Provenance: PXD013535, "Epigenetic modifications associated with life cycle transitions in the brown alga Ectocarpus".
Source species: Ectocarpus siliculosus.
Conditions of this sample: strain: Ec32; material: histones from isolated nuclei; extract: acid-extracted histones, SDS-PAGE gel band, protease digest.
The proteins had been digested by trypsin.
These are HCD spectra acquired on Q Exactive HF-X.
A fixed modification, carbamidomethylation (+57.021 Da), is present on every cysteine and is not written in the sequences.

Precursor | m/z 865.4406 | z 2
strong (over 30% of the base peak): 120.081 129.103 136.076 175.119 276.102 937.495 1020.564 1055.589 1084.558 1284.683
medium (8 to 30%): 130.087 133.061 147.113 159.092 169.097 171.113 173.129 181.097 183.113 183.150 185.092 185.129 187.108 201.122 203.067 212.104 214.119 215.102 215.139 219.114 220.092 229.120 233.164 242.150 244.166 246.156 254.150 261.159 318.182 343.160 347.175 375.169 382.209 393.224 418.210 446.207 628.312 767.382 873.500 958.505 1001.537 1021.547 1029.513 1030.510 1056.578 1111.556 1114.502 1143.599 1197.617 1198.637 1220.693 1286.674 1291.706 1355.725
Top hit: AGM(ox)VASLFGLM(ox)NLFAR (very high)
Modifications: oxidation on M3 and oxidation on M11
Elemental formula: C77H124N20O21S2
Bond coverage: 9 of 15
Organism: Ectocarpus siliculosus
Neutral mass: 1728.867 Da
What each peak is:
175.119  y1+
246.156  y2+
393.224  y3+
767.382  y6+
937.495  y8+
1084.558  y9+
1284.683  y11+
1355.725  y12+
276.102  b3+
375.169  b4+
446.207  b5+
873.500  y8-CH4SO+
1020.564  y9-CH4SO+
212.104  b3-CH4SO+
382.209  b5-CH4SO+
628.312  b7-H2O+
347.175  a4+
418.210  a5+
318.182  LFG internal
120.081  imm F